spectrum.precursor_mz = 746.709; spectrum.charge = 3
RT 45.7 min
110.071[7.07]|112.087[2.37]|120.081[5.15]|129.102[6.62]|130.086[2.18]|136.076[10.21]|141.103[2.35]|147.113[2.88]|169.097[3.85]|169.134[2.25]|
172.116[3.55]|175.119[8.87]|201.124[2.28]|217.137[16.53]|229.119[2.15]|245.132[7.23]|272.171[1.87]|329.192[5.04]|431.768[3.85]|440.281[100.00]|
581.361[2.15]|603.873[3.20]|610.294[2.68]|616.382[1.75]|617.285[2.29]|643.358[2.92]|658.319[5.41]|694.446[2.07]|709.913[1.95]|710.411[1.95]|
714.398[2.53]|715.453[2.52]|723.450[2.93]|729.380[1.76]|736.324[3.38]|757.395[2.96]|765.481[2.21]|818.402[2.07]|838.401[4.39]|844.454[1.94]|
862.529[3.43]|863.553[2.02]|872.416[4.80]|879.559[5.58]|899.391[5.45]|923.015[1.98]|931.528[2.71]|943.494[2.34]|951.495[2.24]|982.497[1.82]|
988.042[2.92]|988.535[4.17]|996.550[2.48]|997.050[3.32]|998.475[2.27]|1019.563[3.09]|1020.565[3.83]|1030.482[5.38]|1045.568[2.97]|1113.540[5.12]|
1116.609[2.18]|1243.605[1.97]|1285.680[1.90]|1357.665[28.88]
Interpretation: KPGLEMSTVQSELDLSYGQR (0.90)
Modifications: none | Elemental formula: C95H156N26O34S | Theoretical neutral mass: 2237.0998 Da | Cleavages seen: 5 of 19 | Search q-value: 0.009 | Neutral mass: 2237.105 Da | Order taken from the database: K1-V9, Q10-E12, D14-L15, S16-Q19
What each peak is:
ion	m/z
imm R-NH3	112.087
imm Y	136.076
y1	175.119
y5	610.294
y7	838.401
b9	943.494
y8	951.495
y18-NH3 2+	998.475
Likely interfering peptide: MIMATNRPDVLDPALLRPGR [z=3] - b2 245.132, y3 329.192, b7 818.402, y8 879.559, b9 1030.482, b12 1357.665

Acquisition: Cleaved with trypsin. Peptide fragmentation: HCD.